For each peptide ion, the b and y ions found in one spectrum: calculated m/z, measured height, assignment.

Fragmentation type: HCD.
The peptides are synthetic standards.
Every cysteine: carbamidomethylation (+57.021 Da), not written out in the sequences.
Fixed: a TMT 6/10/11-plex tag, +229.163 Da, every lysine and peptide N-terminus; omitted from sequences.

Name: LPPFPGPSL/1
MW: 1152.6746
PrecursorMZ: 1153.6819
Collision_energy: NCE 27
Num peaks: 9
343.254 9 b1
440.307 4 b2
470.261 10 y5
617.329 2 y6
684.428 23 b4
714.382 2 y7
811.435 100 y8
838.502 3 b6
1022.587 1 b8

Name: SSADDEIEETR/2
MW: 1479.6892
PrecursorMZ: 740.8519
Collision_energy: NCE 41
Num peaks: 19
175.119 56 y1
276.167 100 y2
317.202 22 b1
404.234 15 b2
405.209 26 y3
475.271 13 b3
534.252 8 y4
590.298 38 b4
647.336 26 y5
705.325 87 b5
776.378 51 y6
834.368 99 b6
891.405 40 y7
947.452 23 b7
1006.432 6 y8
1076.495 19 b8
1077.469 12 y9
1164.501 12 y10
1205.537 8 b9

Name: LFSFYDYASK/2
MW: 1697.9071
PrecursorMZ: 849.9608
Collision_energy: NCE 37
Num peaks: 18
343.254 98 b1
376.276 39 y1
463.308 60 y2
490.323 56 b2
534.345 42 y3
577.355 53 b3
697.408 100 y4
724.423 35 b4
812.435 36 y5
887.486 18 b5
975.498 35 y6
1002.513 100 b6
1122.567 20 y7
1165.577 25 b7
1209.599 31 y8
1236.614 21 b8
1323.646 5 b9
1356.667 36 y9

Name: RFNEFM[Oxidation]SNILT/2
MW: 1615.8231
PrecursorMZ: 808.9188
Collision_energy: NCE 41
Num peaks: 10
120.066 11 y1
233.150 23 y2
386.271 34 b1
462.250 100 b5^2
535.768 49 b6^2
579.284 29 b7^2
636.306 77 b8^2
776.425 66 b4
923.494 34 b5
1271.604 9 b8

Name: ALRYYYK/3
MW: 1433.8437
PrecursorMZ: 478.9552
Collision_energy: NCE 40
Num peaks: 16
285.700 42 b3^2
301.207 57 b1
367.232 5 b4^2
376.276 99 y1
414.291 44 b2
448.763 8 b5^2
511.287 4 y5^2
530.295 5 b6^2
539.339 100 y2
567.829 9 y6^2
570.393 4 b3
702.402 44 y3
733.456 1 b4
865.466 28 y4
896.519 3 b5
1059.583 4 b6